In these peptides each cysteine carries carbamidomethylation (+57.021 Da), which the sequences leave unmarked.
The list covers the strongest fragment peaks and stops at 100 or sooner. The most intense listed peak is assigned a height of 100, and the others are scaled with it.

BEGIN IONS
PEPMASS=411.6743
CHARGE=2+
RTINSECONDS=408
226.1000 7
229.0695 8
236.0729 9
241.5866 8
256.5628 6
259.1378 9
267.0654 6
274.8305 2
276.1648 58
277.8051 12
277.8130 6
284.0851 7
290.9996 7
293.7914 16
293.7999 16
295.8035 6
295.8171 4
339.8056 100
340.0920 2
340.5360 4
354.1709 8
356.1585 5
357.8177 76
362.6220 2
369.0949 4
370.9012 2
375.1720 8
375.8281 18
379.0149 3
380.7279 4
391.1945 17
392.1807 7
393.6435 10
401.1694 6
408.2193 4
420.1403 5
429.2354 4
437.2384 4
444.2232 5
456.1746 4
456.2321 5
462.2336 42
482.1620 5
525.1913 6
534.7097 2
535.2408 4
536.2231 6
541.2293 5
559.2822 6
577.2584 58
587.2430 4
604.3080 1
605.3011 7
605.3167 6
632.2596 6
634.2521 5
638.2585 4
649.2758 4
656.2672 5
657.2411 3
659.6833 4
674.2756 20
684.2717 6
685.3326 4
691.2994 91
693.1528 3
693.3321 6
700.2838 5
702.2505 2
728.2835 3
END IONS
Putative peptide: MNDADTR
Confidence: 0.99
PTMs: none
Calculated monoisotopic mass: 821.3338 Da
Matched intensity: 37%
Bonds covered: 5 of 6
Protein match: PaaI-family thioesterase (CCNA_03761, A0A0H3CFV5)
Residues: 1-7
Measured neutral mass: 821.334 Da
What each peak is: 276.16 is y(2) +TR, 391.19 is y(3) +D, 462.23 is y(4) +A, 577.26 is y(5) +D, 691.30 is y(6) +N, 259.14 is y(2)-NH3, 444.22 is y(4)-H2O, 674.28 is y(6)-NH3

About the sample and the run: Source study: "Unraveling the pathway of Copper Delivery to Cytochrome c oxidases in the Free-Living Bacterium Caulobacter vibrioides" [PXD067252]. The material is from Caulobacter vibrioides NA1000. The sample: strain: NA1000; material: whole cells. Digestion protease: trypsin. Data acquired on timsTOF Pro.